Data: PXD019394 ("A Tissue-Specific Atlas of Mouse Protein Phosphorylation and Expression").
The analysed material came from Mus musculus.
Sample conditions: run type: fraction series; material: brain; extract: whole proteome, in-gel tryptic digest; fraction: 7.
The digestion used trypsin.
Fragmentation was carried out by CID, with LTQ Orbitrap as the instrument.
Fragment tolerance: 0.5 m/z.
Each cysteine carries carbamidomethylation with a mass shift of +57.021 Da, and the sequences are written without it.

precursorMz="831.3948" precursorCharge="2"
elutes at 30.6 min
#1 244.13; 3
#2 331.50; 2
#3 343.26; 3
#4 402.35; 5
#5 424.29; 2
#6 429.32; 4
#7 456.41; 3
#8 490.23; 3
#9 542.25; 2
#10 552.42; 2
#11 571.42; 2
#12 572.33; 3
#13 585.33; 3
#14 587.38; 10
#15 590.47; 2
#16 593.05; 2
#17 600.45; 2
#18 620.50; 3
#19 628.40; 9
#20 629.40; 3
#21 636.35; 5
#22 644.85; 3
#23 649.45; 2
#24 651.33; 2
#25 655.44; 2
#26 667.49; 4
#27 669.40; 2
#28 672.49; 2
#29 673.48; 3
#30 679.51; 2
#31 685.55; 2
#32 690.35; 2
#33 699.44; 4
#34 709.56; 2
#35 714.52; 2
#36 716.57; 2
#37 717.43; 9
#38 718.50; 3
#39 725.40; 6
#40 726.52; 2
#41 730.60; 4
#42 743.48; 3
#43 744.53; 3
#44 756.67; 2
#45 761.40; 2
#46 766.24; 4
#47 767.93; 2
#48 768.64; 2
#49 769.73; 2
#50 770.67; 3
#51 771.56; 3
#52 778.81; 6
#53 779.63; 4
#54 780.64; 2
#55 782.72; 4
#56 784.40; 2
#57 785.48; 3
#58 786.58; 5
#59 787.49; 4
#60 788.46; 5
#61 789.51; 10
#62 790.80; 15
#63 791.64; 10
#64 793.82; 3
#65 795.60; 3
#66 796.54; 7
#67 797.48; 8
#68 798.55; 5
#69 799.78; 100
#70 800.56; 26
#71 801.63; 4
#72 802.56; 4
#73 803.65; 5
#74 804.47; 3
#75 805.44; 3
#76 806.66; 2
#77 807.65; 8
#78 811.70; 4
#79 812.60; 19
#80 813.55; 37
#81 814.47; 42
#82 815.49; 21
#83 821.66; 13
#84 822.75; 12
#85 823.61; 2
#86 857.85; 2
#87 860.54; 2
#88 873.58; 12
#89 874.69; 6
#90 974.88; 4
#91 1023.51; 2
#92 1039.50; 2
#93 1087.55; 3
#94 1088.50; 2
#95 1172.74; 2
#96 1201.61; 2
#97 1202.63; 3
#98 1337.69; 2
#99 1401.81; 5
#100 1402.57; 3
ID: RDAM(ox)PSDANLNSINK
Certainty: good
Precursor mass error: -5.3 ppm
Explained intensity: 11%
Backbone bonds with an ion: 8 of 14
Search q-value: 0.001
Protein's organism: Mus musculus
Peak assignments:
mz,ion
873.58,y8
1172.74,y11
343.26,b3
490.23,b4
587.38,b5
789.51,b7
860.54,b8
1087.55,b10
1201.61,b11
1401.81,b13
785.48,y7-NH3
874.69,y8 13C
1088.50,b10 13C